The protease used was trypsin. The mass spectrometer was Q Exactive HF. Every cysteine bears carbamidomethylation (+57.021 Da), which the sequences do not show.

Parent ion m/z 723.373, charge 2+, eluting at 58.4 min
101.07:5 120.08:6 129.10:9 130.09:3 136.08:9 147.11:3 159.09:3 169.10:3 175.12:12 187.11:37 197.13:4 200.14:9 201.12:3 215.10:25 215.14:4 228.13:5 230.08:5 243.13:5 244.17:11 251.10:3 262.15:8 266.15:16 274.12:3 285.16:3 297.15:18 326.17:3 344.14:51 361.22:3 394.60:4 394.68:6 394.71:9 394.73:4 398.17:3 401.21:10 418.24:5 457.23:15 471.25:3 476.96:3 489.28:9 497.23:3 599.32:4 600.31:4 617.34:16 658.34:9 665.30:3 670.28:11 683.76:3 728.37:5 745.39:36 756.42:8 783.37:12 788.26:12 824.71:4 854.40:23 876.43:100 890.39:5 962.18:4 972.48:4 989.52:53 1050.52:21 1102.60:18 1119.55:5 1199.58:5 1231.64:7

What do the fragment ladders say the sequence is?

With m/z 723.373 and charge 2+, the precursor has a neutral mass of 1444.731 Da.

y fragments, read from the C-terminus, starting with one water and one proton (19.018):
y1 175.12: +156.10 = R
y2 262.15: +87.03 = S
y3 361.22: +99.07 = V
y4 418.24: +57.02 = G
y5 489.28: +71.04 = A
y6 617.34: +128.06 = Q
y7 745.39: +128.05 = Q
y8 876.43: +131.04 = M
y9 989.52: +113.09 = L/I
y10 1102.60: +113.08 = L/I
y11 1231.64: +129.04 = E
What is left from the last y ion to MH+: 214.10 = possibly D + V

From the N-terminus, the b series, with one proton (1.007) as its origin:
b2 215.10: +214.09 = possibly D + V
b3 344.14: +129.04 = E
b4 457.23: +113.09 = L/I

Together the steps give {214.09}ELLMQQAGVSR, with each open stretch written as its mass. Mass does not tell L from I, so L stands for either.

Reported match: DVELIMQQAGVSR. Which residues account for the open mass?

214.09 Da is DV, whose residues add up to 214.095.
The peptide's calculated mass is 1444.734 Da.

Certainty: 0.99
Assigned peaks:
  101.07 immonium Q
  175.12 y1
  187.11 a2
  215.10 b2
  215.14 internal EL-CO
  228.13 internal AGV
  243.13 internal EL
  262.15 y2
  344.14 b3
  361.22 y3
  401.21 y4-NH3
  418.24 y4
  457.23 b4
  489.28 y5
  599.32 y6-H2O
  600.31 y6-NH3
  617.34 y6
  728.37 y7-NH3
  745.39 y7
  876.43 y8
  972.48 y9-NH3
  989.52 y9
  1102.60 y10
  1231.64 y11